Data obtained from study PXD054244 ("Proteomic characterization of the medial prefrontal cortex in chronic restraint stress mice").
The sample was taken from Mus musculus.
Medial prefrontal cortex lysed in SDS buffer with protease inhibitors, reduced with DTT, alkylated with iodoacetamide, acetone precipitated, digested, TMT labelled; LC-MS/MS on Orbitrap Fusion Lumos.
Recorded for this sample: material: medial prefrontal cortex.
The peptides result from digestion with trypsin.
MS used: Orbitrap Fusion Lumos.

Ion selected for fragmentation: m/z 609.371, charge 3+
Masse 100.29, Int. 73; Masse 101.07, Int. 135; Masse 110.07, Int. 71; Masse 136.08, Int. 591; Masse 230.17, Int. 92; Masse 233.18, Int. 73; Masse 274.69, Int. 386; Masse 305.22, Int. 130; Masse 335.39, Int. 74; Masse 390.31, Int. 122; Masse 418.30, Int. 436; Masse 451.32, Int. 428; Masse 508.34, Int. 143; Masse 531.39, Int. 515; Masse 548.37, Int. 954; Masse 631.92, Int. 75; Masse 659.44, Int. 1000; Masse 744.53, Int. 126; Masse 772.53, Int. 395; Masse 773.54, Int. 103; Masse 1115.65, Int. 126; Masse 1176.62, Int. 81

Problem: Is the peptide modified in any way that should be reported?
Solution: Yes, the peptide is modified: a TMTpro tag on the N-terminus and a TMTpro tag on K10.

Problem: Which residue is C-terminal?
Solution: Lysine, symbol K.

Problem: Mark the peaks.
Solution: 659.44 (b3) | 548.37 (y2) | 136.08 (immonium Y) | 531.39 (b2) | 418.30 (b1) | 451.32 (y1) | 772.53 (b4) | 274.69 (y2++) | 101.07 (immonium Q) | 305.22 (intact tag) | 744.53 (a4) | 1115.65 (b7) | 390.31 (a1)

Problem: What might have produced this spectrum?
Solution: [+304.2071]-IIQLLDDYPK[+304.2071]
Confidence in the match: 99%

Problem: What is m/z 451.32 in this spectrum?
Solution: Ion y1 is the peak at m/z 451.32: the last residue (K), charge 1+.